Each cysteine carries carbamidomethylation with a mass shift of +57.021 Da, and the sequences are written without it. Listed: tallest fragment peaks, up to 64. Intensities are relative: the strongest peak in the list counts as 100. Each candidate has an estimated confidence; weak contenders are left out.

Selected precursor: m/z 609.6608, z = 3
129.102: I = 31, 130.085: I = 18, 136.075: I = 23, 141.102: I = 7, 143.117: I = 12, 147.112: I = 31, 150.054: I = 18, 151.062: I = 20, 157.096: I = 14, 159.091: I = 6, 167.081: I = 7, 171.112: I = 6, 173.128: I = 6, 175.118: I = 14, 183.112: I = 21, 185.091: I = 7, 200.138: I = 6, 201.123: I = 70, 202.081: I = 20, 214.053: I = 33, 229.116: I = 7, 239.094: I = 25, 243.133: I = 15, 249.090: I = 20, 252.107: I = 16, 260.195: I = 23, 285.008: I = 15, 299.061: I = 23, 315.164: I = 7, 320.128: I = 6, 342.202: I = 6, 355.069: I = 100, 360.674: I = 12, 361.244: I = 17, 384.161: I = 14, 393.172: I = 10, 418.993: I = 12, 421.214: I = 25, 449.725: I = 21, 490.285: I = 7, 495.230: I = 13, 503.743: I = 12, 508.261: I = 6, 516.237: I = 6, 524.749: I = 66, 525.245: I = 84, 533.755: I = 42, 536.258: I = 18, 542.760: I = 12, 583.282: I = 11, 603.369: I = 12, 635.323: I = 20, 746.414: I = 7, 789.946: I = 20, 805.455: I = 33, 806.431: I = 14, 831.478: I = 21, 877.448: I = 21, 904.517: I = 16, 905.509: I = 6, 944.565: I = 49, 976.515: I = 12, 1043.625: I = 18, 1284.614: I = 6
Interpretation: TM(+15.99)AGGVNHVIEVLETIK
How sure: 99%
Theoretical neutral mass: 1825.9608 Da
Intensity explained: 24%
Backbone bonds with an ion: 10 of 16
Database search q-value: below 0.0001
Source protein: PrlC (MEDL_62017, A0A8S3UXM1)
Position in protein: 200-216
Taxon: Mytilus edulis
Residues whose order the peaks leave open: T1-M2, G4-H8, E11-V12
Assigned peaks:
ion	m/z
y1-18	129.10
y1-17	130.09
y1	147.11
b2-64	185.09
b2	249.09
y2	260.20
b3	320.13
int VIE	342.20
y3	361.24
b8-17^2+	384.16
y4	490.29
b7-64	583.28
y5	603.37
y15^2+	789.95
y7	831.48
y8	944.57
y9	1043.63

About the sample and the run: This one is from Mytilus edulis. Sample conditions: material: digestive gland mitochondria; extract: phosphoprotein enrichment; treatment: normoxic control. The enzyme used for digestion was trypsin. Source instrument: Q Exactive.